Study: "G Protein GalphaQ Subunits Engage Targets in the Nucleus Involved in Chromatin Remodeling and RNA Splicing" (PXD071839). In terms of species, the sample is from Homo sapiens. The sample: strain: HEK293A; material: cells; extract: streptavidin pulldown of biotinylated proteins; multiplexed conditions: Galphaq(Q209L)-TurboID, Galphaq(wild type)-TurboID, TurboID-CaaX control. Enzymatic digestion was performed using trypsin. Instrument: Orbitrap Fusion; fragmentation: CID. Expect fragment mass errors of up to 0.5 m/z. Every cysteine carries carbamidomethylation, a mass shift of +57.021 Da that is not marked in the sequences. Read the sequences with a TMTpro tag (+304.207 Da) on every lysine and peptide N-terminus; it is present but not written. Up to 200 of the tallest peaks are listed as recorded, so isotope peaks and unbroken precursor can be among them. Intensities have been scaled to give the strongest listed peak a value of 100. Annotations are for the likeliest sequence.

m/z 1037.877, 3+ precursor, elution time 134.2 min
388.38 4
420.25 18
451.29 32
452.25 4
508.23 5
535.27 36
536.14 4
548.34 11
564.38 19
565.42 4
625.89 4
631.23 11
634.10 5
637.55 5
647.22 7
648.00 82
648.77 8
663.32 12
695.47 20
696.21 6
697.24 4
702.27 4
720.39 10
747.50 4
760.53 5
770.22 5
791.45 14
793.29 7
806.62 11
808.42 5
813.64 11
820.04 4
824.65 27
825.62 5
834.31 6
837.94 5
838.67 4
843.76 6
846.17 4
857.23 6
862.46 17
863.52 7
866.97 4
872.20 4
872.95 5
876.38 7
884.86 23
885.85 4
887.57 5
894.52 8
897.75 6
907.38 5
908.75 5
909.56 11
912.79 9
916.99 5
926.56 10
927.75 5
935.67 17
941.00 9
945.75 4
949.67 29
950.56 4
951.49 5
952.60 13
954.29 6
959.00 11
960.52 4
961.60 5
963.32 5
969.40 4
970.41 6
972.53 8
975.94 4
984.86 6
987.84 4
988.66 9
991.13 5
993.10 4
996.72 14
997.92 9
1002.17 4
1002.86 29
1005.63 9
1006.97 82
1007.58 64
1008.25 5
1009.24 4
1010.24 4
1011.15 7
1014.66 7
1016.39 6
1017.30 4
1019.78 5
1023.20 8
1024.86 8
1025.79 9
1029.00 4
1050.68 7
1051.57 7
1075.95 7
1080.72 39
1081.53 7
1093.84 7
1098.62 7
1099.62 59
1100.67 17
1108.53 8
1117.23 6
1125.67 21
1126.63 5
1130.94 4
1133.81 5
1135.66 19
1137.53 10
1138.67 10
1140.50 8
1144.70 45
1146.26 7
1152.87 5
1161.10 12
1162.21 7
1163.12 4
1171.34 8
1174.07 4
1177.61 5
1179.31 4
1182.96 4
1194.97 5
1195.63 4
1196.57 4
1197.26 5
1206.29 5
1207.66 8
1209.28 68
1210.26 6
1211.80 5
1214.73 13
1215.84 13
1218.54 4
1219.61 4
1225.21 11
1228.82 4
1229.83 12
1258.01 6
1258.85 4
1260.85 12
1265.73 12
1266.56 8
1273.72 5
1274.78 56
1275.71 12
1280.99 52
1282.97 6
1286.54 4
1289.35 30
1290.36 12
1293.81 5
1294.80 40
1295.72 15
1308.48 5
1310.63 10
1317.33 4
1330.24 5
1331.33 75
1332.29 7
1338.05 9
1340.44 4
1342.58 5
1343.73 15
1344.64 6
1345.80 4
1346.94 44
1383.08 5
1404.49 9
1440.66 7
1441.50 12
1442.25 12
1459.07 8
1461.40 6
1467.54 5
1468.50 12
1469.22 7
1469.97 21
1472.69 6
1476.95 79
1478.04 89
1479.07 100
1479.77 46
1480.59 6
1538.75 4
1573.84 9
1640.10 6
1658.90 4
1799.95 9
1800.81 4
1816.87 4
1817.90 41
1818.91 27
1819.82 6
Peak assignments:
451.29: y1 +K
564.38: y2 +I
695.47: y3 +M
952.60: y5 +QE
1099.62: y6 +F
1214.73: y7 +D
1343.73: y8 +E
1472.69: y9 +E
1573.84: y10 +T
1817.90: y12 +PF
909.56: y12 2+
1125.67: y13 2+ +K
1161.10: y14 2+ +A
1225.21: y16 2+ +GA
1289.35: y17 2+ +Q
1346.94: y18 2+ +D
420.25: b1 +D
535.27: b2 +D
663.32: b3 +Q
720.39: b4 +G
791.45: b5 +A
862.46: b6 +A
1294.80: b7 +K
648.00: b7 2+
1538.75: b9 +PF
884.86: b11 2+ +TE
949.67: b12 2+ +E
1006.97: b13 2+ +D
1080.72: b14 2+ +F
1144.70: b15 2+ +Q
1209.28: b16 2+ +E
1274.78: b17 2+ +M
1331.33: b18 2+ +I
1135.66: b15-H2O 2+
1265.73: b17-H2O 2+
452.25: y1 iso1
536.14: b2 iso1
565.42: y2 iso1
863.52: b6 iso1
1100.67: y6 iso1
1295.72: b7 iso1
1344.64: y8 iso1
1818.91: y12 iso1
Sequence: DDQGAAKPFTEEDFQEMIK
Match probability: 99%
Modified residues: only the fixed ones
Chemical formula: C119[13C]21H218N26[15N]6O44S
Monoisotopic mass: 3110.6052 Da
From protein: MAGUK p55 subfamily member 7 (MPP7, Q5T2T1)
Residues: 508-526
Organism: Homo sapiens
Residues the ladder does not order: P8-F9